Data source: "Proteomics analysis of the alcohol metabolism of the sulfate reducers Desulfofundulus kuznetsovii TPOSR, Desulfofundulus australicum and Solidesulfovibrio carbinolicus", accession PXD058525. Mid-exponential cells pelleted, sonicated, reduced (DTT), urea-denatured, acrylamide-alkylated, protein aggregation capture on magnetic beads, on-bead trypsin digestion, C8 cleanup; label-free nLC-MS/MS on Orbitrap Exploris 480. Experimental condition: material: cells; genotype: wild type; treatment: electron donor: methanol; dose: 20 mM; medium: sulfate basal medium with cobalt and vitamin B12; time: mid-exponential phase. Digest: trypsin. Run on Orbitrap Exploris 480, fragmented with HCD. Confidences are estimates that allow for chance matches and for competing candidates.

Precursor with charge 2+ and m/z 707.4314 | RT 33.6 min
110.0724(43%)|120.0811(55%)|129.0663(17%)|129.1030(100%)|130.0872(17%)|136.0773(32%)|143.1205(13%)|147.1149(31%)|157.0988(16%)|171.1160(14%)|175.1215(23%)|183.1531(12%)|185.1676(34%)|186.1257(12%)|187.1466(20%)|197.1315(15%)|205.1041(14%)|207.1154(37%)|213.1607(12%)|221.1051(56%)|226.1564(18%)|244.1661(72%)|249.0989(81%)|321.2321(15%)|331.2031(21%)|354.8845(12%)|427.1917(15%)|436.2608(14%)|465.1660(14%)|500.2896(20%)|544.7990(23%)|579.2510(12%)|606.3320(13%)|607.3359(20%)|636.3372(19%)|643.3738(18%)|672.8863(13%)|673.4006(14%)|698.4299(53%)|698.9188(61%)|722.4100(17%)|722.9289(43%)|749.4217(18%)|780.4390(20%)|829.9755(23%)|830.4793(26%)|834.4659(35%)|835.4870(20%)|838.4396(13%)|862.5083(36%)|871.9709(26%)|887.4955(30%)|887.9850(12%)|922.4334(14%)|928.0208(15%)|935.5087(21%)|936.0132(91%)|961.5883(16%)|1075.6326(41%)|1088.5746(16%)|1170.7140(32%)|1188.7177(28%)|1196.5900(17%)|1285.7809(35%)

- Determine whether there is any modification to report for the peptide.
  The answer is no.

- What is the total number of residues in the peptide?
  Residue count: 13.

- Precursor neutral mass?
  It is 1412.848 Da, since (m/z − 1.00728) × 2 gives that value.

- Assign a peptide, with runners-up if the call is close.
  KPLNVLLSFASPK
P(correct): 0.99

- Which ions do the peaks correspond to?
  imm F 120.0811
y1-H2O 129.1030
y1-NH3 130.0872
y1 147.1149
b2 226.1564
y2 244.1661
b3-H2O 321.2321
y3 331.2031
b4-NH3 436.2608
y6 636.3372
y12++ 643.3738
precursor-H2O++ 698.4299
precursor-NH3++ 698.9188
y7 749.4217
y8 862.5083
y9 961.5883
y10 1075.6326
b11 1170.7140
y11 1188.7177
y12 1285.7809

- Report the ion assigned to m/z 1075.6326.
  It is y10 at m/z 1075.6326: the last 10 residues (NVLLSFASPK), charge 1+.

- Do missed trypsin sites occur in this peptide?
  No, none.

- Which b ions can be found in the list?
  b2 and b11.